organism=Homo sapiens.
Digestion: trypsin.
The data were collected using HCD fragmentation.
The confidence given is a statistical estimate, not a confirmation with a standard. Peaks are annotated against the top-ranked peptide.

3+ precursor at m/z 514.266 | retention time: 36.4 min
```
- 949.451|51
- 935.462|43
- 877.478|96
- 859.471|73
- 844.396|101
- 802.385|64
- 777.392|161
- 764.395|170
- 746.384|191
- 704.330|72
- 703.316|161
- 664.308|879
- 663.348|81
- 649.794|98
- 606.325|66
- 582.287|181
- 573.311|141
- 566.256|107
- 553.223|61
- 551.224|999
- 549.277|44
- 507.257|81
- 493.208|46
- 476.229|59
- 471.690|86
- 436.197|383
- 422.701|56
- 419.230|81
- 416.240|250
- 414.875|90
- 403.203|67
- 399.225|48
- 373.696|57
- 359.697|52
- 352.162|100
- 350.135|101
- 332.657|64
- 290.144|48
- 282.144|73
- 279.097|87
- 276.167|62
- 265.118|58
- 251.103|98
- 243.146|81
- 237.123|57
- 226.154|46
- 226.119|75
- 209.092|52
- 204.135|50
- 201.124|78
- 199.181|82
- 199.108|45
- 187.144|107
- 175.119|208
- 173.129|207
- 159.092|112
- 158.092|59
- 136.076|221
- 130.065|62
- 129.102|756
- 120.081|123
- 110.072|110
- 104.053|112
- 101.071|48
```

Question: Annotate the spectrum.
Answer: 175.12 is y1 +R, 276.17 is y2 +T, 436.20 is y3 +C(+57.02), 551.22 is y4 +D, 664.31 is y5 +L, 332.66 is y5++, 777.39 is y6 +L, 935.46 is y8 +GT, 243.15 is b2 +NK, 507.26 is b4 +TY, 606.33 is b5 +V, 663.35 is b6 +G, 764.40 is b7 +T, 877.48 is b8 +L, 158.09 is y1-NH3, 226.12 is b2-NH3, 746.38 is b7-H2O, 373.70 is b7-H2O++, 859.47 is b8-H2O, 237.12 is internal TY-CO, 265.12 is internal TY, 136.08 is immonium Y

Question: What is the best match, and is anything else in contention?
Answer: NKTYVGTLLDC(+57.02)TR - near certain, 98%

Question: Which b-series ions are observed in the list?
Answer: b2, b4, b5, b6, b7 and b8.